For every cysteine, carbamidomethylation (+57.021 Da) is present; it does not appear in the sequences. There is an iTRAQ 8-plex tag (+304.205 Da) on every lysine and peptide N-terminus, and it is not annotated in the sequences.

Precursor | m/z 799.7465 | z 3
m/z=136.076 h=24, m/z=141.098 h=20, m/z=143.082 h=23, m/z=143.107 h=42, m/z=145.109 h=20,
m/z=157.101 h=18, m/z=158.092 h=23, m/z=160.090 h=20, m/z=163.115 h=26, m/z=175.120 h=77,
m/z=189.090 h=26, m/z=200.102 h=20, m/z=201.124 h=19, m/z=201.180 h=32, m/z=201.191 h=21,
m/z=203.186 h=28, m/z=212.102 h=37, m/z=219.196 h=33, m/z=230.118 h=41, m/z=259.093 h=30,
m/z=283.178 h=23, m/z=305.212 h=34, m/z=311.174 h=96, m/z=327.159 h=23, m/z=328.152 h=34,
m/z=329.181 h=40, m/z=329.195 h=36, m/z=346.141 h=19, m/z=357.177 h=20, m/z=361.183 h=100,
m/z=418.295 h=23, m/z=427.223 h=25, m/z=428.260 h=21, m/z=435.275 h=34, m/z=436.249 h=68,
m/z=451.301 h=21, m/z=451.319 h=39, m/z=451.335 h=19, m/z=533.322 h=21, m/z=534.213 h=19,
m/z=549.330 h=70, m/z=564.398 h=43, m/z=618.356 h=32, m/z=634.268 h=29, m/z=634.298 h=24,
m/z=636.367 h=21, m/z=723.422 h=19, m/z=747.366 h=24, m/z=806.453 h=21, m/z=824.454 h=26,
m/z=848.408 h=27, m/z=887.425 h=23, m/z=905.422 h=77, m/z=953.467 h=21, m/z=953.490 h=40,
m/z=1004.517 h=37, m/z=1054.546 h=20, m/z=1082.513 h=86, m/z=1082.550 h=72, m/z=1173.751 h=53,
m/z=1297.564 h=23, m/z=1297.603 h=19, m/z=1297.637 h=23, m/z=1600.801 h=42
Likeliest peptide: MISTSEEIAQVGTISANGER
Conf.: good, 90%
Molecular formula: C92[13C]7H169N28[15N]O37S
Precursor error: +0.7 ppm
Neutral mass: 2396.218 Da
Order not fixed by the main ion series: T4-S5, I8-N17, G18-E19
Marked peaks:
- 361.183: y3
- 175.120: y1
- 1082.550: b7
- 549.330: b2
- 436.249: b1
- 953.490: b6
- 305.212: tag ion
- 618.356: b3-H2O
- 824.454: b5
- 158.092: y1-NH3
- 887.425: y9-NH3
- 636.367: b3
- 806.453: b5-H2O

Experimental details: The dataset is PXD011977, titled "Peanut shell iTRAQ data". The specimen is from Arachis hypogaea. Recorded for this sample: run type: fraction series; material: shell; extract: high-pH reversed-phase peptide fraction; itraq channels: mixed treatment conditions. Proteolysis: trypsin. Mass spectrometer used: TripleTOF 5600.